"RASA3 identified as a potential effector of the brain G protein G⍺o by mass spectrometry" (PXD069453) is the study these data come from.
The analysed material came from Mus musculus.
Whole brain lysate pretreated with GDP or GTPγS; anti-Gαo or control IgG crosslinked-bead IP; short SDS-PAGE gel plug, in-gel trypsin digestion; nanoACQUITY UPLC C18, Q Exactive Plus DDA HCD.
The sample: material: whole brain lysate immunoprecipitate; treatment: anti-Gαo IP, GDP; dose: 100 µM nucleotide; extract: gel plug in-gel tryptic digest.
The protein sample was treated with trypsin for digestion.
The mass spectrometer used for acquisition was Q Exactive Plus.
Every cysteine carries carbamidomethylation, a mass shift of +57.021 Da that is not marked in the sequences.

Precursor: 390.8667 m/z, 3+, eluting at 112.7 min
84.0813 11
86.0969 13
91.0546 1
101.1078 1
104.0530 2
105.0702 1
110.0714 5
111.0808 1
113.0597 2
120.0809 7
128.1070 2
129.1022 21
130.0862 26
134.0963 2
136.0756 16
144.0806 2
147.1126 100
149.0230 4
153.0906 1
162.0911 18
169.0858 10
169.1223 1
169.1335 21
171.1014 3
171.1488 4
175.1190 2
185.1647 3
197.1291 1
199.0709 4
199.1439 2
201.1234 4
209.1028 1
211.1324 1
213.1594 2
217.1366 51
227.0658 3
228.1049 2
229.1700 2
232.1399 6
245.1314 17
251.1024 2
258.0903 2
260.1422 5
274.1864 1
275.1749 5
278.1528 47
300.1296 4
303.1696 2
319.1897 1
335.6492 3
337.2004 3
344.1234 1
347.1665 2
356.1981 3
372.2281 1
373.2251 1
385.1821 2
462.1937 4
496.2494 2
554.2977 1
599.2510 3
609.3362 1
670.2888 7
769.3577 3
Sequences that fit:
1. (ac)-FLVVAHDDGR: 70%
Fragment annotation:
175.1190,y1
232.1399,y2
347.1665,y3
462.1937,y4
599.2510,y5
300.1296,y5(2+)
670.2888,y6
335.6492,y6(2+)
769.3577,y7
385.1821,y7(2+)
303.1696,b2
162.0911,a1
275.1749,a2
86.0969,Imm-L/I
110.0714,Imm-H
120.0809,Imm-F